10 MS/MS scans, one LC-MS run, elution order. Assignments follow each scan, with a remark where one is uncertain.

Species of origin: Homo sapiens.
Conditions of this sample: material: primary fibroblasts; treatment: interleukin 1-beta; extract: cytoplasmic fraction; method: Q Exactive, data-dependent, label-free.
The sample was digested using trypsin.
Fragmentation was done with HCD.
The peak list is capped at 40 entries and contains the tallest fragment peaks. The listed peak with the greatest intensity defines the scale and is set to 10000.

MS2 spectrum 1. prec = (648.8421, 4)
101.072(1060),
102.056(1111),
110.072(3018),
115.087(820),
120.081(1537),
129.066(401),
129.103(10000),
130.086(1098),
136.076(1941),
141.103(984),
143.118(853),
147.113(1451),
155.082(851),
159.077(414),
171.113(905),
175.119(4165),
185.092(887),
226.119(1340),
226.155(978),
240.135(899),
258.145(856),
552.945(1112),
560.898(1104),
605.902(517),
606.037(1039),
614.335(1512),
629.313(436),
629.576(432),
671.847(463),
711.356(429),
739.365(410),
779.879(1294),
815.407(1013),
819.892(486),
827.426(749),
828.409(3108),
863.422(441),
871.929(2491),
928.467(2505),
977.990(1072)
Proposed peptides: {"LGPAGNKVISPSEDRKQPSNNLDR": "90%"}
Peak identities:
101.072(1060) "immonium Q",
102.056(1111) "immonium E",
110.072(3018) "n/a",
115.087(820) "n/a",
120.081(1537) "n/a",
129.066(401) "n/a",
129.103(10000) "n/a",
130.086(1098) "n/a",
136.076(1941) "n/a",
141.103(984) "n/a",
143.118(853) "a2",
147.113(1451) "n/a",
155.082(851) "n/a",
159.077(414) "n/a",
171.113(905) "b2",
175.119(4165) "y1",
185.092(887) "n/a",
226.119(1340) "internal-GPA",
226.155(978) "n/a",
240.135(899) "n/a",
258.145(856) "n/a",
552.945(1112) "n/a",
560.898(1104) "n/a",
605.902(517) "n/a",
606.037(1039) "n/a",
614.335(1512) "y10^2",
629.313(436) "n/a",
629.576(432) "n/a",
671.847(463) "y11^2",
711.356(429) "n/a",
739.365(410) "n/a",
779.879(1294) "y13^2",
815.407(1013) "y7",
819.892(486) "y14-NH3^2",
827.426(749) "n/a",
828.409(3108) "y14^2",
863.422(441) "y15-NH3^2",
871.929(2491) "y15^2",
928.467(2505) "y16^2",
977.990(1072) "y17^2"

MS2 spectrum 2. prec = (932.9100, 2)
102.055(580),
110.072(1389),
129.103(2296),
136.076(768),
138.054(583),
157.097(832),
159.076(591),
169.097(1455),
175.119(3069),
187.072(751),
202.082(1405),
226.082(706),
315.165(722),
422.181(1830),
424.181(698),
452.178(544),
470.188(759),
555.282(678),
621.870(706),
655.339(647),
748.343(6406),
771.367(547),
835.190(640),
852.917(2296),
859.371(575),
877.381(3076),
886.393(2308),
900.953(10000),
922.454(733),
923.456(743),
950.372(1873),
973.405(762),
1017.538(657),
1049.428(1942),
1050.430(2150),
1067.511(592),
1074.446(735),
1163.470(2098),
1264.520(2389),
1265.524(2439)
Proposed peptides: {"VGESNLTNGDEPTQC(+57.02)SR with an M+1 precursor": "85%", "VGESN(+0.98)LTNGDEPTQC(+57.02)SR": "5%"}
Peak identities, assuming the first:
102.055(580) "immonium E",
110.072(1389) "n/a",
129.103(2296) "a2",
136.076(768) "n/a",
138.054(583) "n/a",
157.097(832) "b2",
159.076(591) "n/a",
169.097(1455) "n/a",
175.119(3069) "y1",
187.072(751) "n/a",
202.082(1405) "n/a",
226.082(706) "n/a",
315.165(722) "internal-SNL",
422.181(1830) "y3",
424.181(698) "n/a",
452.178(544) "n/a",
470.188(759) "b5-NH3",
555.282(678) "n/a",
621.870(706) "n/a",
655.339(647) "n/a",
748.343(6406) "y6",
771.367(547) "n/a",
835.190(640) "n/a",
852.917(2296) "n/a",
859.371(575) "y7-H2O",
877.381(3076) "y7",
886.393(2308) "n/a",
900.953(10000) "n/a",
922.454(733) "n/a",
923.456(743) "n/a",
950.372(1873) "n/a",
973.405(762) "n/a",
1017.538(657) "n/a",
1049.428(1942) "y9",
1050.430(2150) "y9 13C",
1067.511(592) "n/a",
1074.446(735) "n/a",
1163.470(2098) "y10",
1264.520(2389) "y11",
1265.524(2439) "y11 13C"

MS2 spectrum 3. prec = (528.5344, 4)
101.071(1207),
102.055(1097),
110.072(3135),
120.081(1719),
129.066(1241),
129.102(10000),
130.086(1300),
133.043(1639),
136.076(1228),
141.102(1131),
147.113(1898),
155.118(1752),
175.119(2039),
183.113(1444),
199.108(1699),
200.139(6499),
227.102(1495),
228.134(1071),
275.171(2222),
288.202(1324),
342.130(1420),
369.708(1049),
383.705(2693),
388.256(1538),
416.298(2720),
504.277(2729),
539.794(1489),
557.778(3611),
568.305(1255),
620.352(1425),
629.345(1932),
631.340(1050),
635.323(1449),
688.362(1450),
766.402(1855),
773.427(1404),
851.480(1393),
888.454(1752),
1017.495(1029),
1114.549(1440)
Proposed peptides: {"NILKQGIETPEDQNDLRK": "90%"}
Peak identities:
101.071(1207) "immonium Q",
102.055(1097) "immonium E",
110.072(3135) "n/a",
120.081(1719) "n/a",
129.066(1241) "n/a",
129.102(10000) "y1-H2O",
130.086(1300) "y1-NH3",
133.043(1639) "n/a",
136.076(1228) "n/a",
141.102(1131) "n/a",
147.113(1898) "y1",
155.118(1752) "n/a",
175.119(2039) "n/a",
183.113(1444) "n/a",
199.108(1699) "n/a",
200.139(6499) "a2",
227.102(1495) "n/a",
228.134(1071) "b2",
275.171(2222) "n/a",
288.202(1324) "n/a",
342.130(1420) "internal-PED",
369.708(1049) "n/a",
383.705(2693) "n/a",
388.256(1538) "n/a",
416.298(2720) "y3",
504.277(2729) "n/a",
539.794(1489) "n/a",
557.778(3611) "y9^2",
568.305(1255) "n/a",
620.352(1425) "n/a",
629.345(1932) "n/a",
631.340(1050) "n/a",
635.323(1449) "n/a",
688.362(1450) "n/a",
766.402(1855) "n/a",
773.427(1404) "y6",
851.480(1393) "n/a",
888.454(1752) "y7",
1017.495(1029) "y8",
1114.549(1440) "y9"

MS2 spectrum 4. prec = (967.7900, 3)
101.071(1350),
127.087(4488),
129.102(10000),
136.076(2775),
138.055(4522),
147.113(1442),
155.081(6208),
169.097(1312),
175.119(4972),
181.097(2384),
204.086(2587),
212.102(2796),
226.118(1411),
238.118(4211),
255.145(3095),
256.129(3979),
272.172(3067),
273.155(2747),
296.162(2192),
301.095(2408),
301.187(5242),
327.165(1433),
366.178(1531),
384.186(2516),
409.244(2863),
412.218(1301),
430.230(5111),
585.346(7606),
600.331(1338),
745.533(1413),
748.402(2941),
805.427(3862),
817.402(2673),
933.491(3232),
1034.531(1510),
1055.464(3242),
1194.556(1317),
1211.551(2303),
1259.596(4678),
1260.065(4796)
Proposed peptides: {"GPTQPPTLPAGSGSNDETC(+57.02)TGAGYPQGKR": "90%"}
Peak identities:
101.071(1350) "immonium Q",
127.087(4488) "a2",
129.102(10000) "n/a",
136.076(2775) "immonium Y",
138.055(4522) "n/a",
147.113(1442) "n/a",
155.081(6208) "b2",
169.097(1312) "internal-PA",
175.119(4972) "y1",
181.097(2384) "n/a",
204.086(2587) "n/a",
212.102(2796) "n/a",
226.118(1411) "internal-QP",
238.118(4211) "b3-H2O",
255.145(3095) "n/a",
256.129(3979) "b3",
272.172(3067) "n/a",
273.155(2747) "n/a",
296.162(2192) "internal-PPT",
301.095(2408) "n/a",
301.187(5242) "n/a",
327.165(1433) "internal-PTQ",
366.178(1531) "b4-H2O",
384.186(2516) "b4",
409.244(2863) "internal-PPTL",
412.218(1301) "n/a",
430.230(5111) "y8-NH3^2",
585.346(7606) "y5",
600.331(1338) "n/a",
745.533(1413) "n/a",
748.402(2941) "y6",
805.427(3862) "y7",
817.402(2673) "n/a",
933.491(3232) "y9",
1034.531(1510) "y10",
1055.464(3242) "y21^2",
1194.556(1317) "y11",
1211.551(2303) "n/a",
1259.596(4678) "y25^2",
1260.065(4796) "n/a"

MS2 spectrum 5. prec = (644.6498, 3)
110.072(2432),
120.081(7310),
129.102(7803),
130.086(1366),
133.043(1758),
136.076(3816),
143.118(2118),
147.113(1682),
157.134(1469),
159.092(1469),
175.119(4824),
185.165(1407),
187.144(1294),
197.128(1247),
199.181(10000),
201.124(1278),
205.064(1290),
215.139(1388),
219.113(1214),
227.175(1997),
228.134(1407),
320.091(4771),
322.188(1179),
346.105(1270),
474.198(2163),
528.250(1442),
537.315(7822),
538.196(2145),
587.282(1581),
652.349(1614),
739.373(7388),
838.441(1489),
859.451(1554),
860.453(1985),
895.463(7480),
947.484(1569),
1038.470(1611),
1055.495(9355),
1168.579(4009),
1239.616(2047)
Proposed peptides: {"ILDGM(+15.99)FAIC(+57.02)GVSDSKFR": "99%"}
Peak identities:
110.072(2432) "n/a",
120.081(7310) "immonium F",
129.102(7803) "n/a",
130.086(1366) "n/a",
133.043(1758) "immonium C(cam)",
136.076(3816) "n/a",
143.118(2118) "n/a",
147.113(1682) "n/a",
157.134(1469) "n/a",
159.092(1469) "n/a",
175.119(4824) "y1",
185.165(1407) "n/a",
187.144(1294) "n/a",
197.128(1247) "n/a",
199.181(10000) "a2",
201.124(1278) "n/a",
205.064(1290) "internal-GM(+15.99)",
215.139(1388) "n/a",
219.113(1214) "internal-FA",
227.175(1997) "b2",
228.134(1407) "n/a",
320.091(4771) "internal-DGM(+15.99)",
322.188(1179) "y2",
346.105(1270) "n/a",
474.198(2163) "n/a",
528.250(1442) "y9^2",
537.315(7822) "y4",
538.196(2145) "n/a",
587.282(1581) "n/a",
652.349(1614) "n/a",
739.373(7388) "y6",
838.441(1489) "y7",
859.451(1554) "n/a",
860.453(1985) "n/a",
895.463(7480) "y8",
947.484(1569) "n/a",
1038.470(1611) "y9-NH3",
1055.495(9355) "y9",
1168.579(4009) "y10",
1239.616(2047) "y11"

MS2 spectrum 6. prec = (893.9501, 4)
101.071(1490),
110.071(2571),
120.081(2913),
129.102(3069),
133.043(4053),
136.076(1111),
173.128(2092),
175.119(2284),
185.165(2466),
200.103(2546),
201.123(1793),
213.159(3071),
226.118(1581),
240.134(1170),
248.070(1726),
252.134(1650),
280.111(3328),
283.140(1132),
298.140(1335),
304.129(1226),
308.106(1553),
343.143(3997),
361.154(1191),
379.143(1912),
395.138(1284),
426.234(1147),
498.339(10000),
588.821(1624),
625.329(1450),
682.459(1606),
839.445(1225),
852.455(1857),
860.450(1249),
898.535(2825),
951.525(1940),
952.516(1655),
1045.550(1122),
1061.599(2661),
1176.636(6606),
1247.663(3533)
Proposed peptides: {"LSC(+57.02)FAQTVSPAEKWSVHIAM(+15.99)HPQVNIYSVTR": "90%"}
Peak identities:
101.071(1490) "immonium Q",
110.071(2571) "immonium H",
120.081(2913) "immonium F",
129.102(3069) "n/a",
133.043(4053) "immonium C(cam)",
136.076(1111) "immonium Y",
173.128(2092) "a2",
175.119(2284) "y1",
185.165(2466) "n/a",
200.103(2546) "n/a",
201.123(1793) "b2",
213.159(3071) "n/a",
226.118(1581) "n/a",
240.134(1170) "n/a",
248.070(1726) "n/a",
252.134(1650) "n/a",
280.111(3328) "n/a",
283.140(1132) "n/a",
298.140(1335) "internal-PAE",
304.129(1226) "n/a",
308.106(1553) "n/a",
343.143(3997) "b3-H2O",
361.154(1191) "b3",
379.143(1912) "internal-C(+57.02)FA",
395.138(1284) "internal-SC(+57.02)F",
426.234(1147) "internal-PAEK",
498.339(10000) "n/a",
588.821(1624) "y10^2",
625.329(1450) "y5",
682.459(1606) "n/a",
839.445(1225) "n/a",
852.455(1857) "y7",
860.450(1249) "y22^3",
898.535(2825) "n/a",
951.525(1940) "y8",
952.516(1655) "n/a",
1045.550(1122) "n/a",
1061.599(2661) "n/a",
1176.636(6606) "y10",
1247.663(3533) "n/a"

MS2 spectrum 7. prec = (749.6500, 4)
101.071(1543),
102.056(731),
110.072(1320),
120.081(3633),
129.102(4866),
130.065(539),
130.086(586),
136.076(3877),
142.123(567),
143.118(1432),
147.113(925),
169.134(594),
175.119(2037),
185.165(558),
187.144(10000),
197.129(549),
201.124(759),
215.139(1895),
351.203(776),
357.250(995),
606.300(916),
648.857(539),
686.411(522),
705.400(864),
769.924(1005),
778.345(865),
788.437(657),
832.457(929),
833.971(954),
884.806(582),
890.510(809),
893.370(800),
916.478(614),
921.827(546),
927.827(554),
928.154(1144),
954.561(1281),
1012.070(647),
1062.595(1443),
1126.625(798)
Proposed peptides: {"TIESANQQTDKLKELYGQVLYRLER": "99%"}
Peak identities:
101.071(1543) "immonium Q",
102.056(731) "immonium E",
110.072(1320) "n/a",
120.081(3633) "n/a",
129.102(4866) "n/a",
130.065(539) "n/a",
130.086(586) "n/a",
136.076(3877) "immonium Y",
142.123(567) "n/a",
143.118(1432) "n/a",
147.113(925) "n/a",
169.134(594) "n/a",
175.119(2037) "y1",
185.165(558) "n/a",
187.144(10000) "a2",
197.129(549) "b2-H2O",
201.124(759) "n/a",
215.139(1895) "b2",
351.203(776) "n/a",
357.250(995) "n/a",
606.300(916) "n/a",
648.857(539) "y10^2",
686.411(522) "n/a",
705.400(864) "y11^2",
769.924(1005) "y12^2",
778.345(865) "n/a",
788.437(657) "n/a",
832.457(929) "n/a",
833.971(954) "y13^2",
884.806(582) "y22^3",
890.510(809) "y14^2",
893.370(800) "n/a",
916.478(614) "n/a",
921.827(546) "n/a",
927.827(554) "y23^3",
928.154(1144) "y23^3 13C",
954.561(1281) "y15^2",
1012.070(647) "y16^2",
1062.595(1443) "y17^2",
1126.625(798) "y18^2"

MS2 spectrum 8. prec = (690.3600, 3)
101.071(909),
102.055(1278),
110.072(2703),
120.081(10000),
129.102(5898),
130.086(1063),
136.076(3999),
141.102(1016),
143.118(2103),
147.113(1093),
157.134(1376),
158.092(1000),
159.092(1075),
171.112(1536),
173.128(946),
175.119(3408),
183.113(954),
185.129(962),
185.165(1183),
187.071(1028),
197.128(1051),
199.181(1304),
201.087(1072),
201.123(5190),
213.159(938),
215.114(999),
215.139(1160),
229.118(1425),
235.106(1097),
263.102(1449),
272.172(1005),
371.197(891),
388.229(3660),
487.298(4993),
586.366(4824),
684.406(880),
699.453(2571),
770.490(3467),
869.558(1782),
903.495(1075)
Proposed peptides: {"FDSSYDRN(+0.98)TLVAIVVGVGR": "75%", "FDSSYDRNTLVAIVVGVGR with an M+1 precursor": "10%"}
Peak identities, assuming the first:
101.071(909) "n/a",
102.055(1278) "n/a",
110.072(2703) "n/a",
120.081(10000) "immonium F",
129.102(5898) "n/a",
130.086(1063) "n/a",
136.076(3999) "immonium Y",
141.102(1016) "n/a",
143.118(2103) "internal-VA-CO",
147.113(1093) "n/a",
157.134(1376) "internal-AI-CO",
158.092(1000) "y1-NH3",
159.092(1075) "n/a",
171.112(1536) "internal-VA",
173.128(946) "n/a",
175.119(3408) "y1",
183.113(954) "n/a",
185.129(962) "internal-AI",
185.165(1183) "internal-LV-CO",
187.071(1028) "n/a",
197.128(1051) "internal-TL-H2O",
199.181(1304) "n/a",
201.087(1072) "n/a",
201.123(5190) "n/a",
213.159(938) "internal-LV",
215.114(999) "y2-NH3",
215.139(1160) "internal-TL",
229.118(1425) "n/a",
235.106(1097) "a2",
263.102(1449) "b2",
272.172(1005) "n/a",
371.197(891) "n/a",
388.229(3660) "y4",
487.298(4993) "y5",
586.366(4824) "y6",
684.406(880) "n/a",
699.453(2571) "y7",
770.490(3467) "y8",
869.558(1782) "y9",
903.495(1075) "n/a"

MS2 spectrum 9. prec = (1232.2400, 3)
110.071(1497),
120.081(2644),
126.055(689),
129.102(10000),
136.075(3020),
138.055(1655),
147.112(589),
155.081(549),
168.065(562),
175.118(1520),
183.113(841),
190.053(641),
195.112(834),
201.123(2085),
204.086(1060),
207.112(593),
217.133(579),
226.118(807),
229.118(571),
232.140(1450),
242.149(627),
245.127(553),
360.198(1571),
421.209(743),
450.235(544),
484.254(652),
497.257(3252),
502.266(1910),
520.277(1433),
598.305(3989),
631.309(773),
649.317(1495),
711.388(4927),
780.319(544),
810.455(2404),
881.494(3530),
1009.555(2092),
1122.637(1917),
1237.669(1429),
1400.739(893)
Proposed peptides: {"EVKYEPFSFADDIGSNNC(+57.02)GYYDLQAVLTHQGR with an M+1 precursor": "85%"}
Peak identities:
110.071(1497) "immonium H",
120.081(2644) "immonium F",
126.055(689) "n/a",
129.102(10000) "n/a",
136.075(3020) "immonium Y",
138.055(1655) "n/a",
147.112(589) "n/a",
155.081(549) "n/a",
168.065(562) "n/a",
175.118(1520) "y1",
183.113(841) "n/a",
190.053(641) "n/a",
195.112(834) "n/a",
201.123(2085) "a2",
204.086(1060) "n/a",
207.112(593) "n/a",
217.133(579) "internal-PF-CO",
226.118(807) "n/a",
229.118(571) "b2",
232.140(1450) "y2",
242.149(627) "internal-LQ",
245.127(553) "internal-PF",
360.198(1571) "y3",
421.209(743) "internal-KYE",
450.235(544) "n/a",
484.254(652) "n/a",
497.257(3252) "y4",
502.266(1910) "b4-H2O",
520.277(1433) "b4",
598.305(3989) "y5",
631.309(773) "b5-H2O",
649.317(1495) "b5",
711.388(4927) "y6",
780.319(544) "n/a",
810.455(2404) "y7",
881.494(3530) "y8",
1009.555(2092) "y9",
1122.637(1917) "y10",
1237.669(1429) "y11",
1400.739(893) "y12"

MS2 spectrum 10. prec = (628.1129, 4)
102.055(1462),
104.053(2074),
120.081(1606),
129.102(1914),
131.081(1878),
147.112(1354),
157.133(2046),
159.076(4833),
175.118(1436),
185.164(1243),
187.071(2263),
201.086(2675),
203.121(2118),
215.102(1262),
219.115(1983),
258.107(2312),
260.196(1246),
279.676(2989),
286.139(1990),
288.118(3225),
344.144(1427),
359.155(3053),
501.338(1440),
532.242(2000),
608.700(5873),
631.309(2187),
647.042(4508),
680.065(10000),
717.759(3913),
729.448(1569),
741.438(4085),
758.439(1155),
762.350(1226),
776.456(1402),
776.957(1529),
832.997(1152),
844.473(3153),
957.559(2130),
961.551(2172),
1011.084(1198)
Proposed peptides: {"TGEAIVDAALSALRQLVKDRLGGR": "90%"}
Peak identities:
102.055(1462) "immonium E",
104.053(2074) "n/a",
120.081(1606) "n/a",
129.102(1914) "n/a",
131.081(1878) "a2",
147.112(1354) "n/a",
157.133(2046) "n/a",
159.076(4833) "b2",
175.118(1436) "y1",
185.164(1243) "n/a",
187.071(2263) "internal-GE",
201.086(2675) "internal-EA",
203.121(2118) "n/a",
215.102(1262) "internal-VD",
219.115(1983) "n/a",
258.107(2312) "internal-GEA",
260.196(1246) "n/a",
279.676(2989) "y5^2",
286.139(1990) "internal-VDA",
288.118(3225) "b3",
344.144(1427) "n/a",
359.155(3053) "b4",
501.338(1440) "n/a",
532.242(2000) "n/a",
608.700(5873) "y17^3",
631.309(2187) "n/a",
647.042(4508) "y18^3",
680.065(10000) "y19^3",
717.759(3913) "y20^3",
729.448(1569) "n/a",
741.438(4085) "y21^3",
758.439(1155) "n/a",
762.350(1226) "n/a",
776.456(1402) "y14-NH3^2",
776.957(1529) "y14-NH3^2 13C",
832.997(1152) "y15-NH3^2",
844.473(3153) "n/a",
957.559(2130) "n/a",
961.551(2172) "y18-NH3^2",
1011.084(1198) "y19-NH3^2"